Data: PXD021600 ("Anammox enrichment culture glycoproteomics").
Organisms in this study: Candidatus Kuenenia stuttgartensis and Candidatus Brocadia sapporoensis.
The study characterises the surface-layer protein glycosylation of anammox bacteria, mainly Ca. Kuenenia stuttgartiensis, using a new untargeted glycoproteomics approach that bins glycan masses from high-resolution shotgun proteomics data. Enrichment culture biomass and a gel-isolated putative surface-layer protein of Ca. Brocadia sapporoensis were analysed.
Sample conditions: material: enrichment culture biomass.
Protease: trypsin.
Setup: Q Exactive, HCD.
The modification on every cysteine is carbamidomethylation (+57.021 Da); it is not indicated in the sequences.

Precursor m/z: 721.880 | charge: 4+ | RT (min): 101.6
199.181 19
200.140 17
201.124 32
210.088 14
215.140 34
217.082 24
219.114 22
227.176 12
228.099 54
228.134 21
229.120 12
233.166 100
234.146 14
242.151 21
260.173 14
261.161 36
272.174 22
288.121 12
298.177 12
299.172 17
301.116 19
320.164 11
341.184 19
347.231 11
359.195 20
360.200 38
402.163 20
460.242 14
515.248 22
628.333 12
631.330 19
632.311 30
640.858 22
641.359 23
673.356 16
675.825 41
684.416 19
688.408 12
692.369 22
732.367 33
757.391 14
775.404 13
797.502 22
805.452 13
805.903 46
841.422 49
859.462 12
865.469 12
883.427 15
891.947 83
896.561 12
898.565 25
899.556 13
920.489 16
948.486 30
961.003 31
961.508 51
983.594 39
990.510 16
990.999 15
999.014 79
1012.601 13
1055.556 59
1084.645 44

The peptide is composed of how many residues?
The peptide is 25 residues long.

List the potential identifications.
1) LFTDANIITITAFISPYKEDRDNAR - near certain, 99%

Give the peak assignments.
199.181 internal II-CO; 200.140 internal NI-CO; 201.124 internal IS; 215.140 internal IT; 217.082 internal TD; 219.114 internal AF; 227.176 internal II; 228.134 internal NI; 233.166 a2; 261.161 b2; 288.121 internal TDA; 298.177 internal ISP; 299.172 internal ANI; 301.116 internal DAN; 320.164 internal TAF; 360.200 y3; 402.163 internal TDAN; 631.330 y5; 632.311 y10^2; 675.825 y11^2; 732.367 y12^2; 757.391 b7-H2O; 775.404 b7; 805.903 y13^2; 841.422 y14^2; 883.427 y15-NH3^2; 891.947 y15^2; 948.486 y16^2; 999.014 y17^2; 1055.556 y18^2

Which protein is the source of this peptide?
Adenylyl-sulfate kinase (cysC, Q1PYG3, Kuenenia stuttgartiensis), residues 96 to 120.